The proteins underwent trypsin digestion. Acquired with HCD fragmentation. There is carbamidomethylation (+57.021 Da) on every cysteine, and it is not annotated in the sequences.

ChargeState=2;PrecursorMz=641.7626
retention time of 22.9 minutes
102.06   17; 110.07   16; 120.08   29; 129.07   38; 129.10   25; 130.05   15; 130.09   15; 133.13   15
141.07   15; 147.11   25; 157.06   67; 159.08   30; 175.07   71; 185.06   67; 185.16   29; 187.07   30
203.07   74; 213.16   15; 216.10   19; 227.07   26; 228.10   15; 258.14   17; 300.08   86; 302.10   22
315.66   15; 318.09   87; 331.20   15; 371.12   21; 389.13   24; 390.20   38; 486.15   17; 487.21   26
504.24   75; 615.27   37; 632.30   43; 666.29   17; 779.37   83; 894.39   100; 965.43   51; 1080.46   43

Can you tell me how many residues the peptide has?
11 residues.

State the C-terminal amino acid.
It is lysine (K).

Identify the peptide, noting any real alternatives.
N(+0.98)SDADFQNNEK
Certainty: very high, 99%

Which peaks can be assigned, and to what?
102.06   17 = E immonium; 110.07   16 = none; 120.08   29 = F immonium; 129.07   38 = none; 129.10   25 = y1-H2O; 130.05   15 = none; 130.09   15 = y1-NH3; 133.13   15 = none
141.07   15 = none; 147.11   25 = y1; 157.06   67 = none; 159.08   30 = int DA-CO; 175.07   71 = a2; 185.06   67 = b2-H2O; 185.16   29 = none; 187.07   30 = int DA
203.07   74 = b2; 213.16   15 = none; 216.10   19 = none; 227.07   26 = none; 228.10   15 = none; 258.14   17 = y2-H2O; 300.08   86 = b3-H2O; 302.10   22 = int DAD
315.66   15 = none; 318.09   87 = b3; 331.20   15 = none; 371.12   21 = b4-H2O; 389.13   24 = b4; 390.20   38 = y3; 486.15   17 = b5-H2O; 487.21   26 = y4-NH3
504.24   75 = y4; 615.27   37 = y5-NH3; 632.30   43 = y5; 666.29   17 = none; 779.37   83 = y6; 894.39   100 = y7; 965.43   51 = y8; 1080.46   43 = y9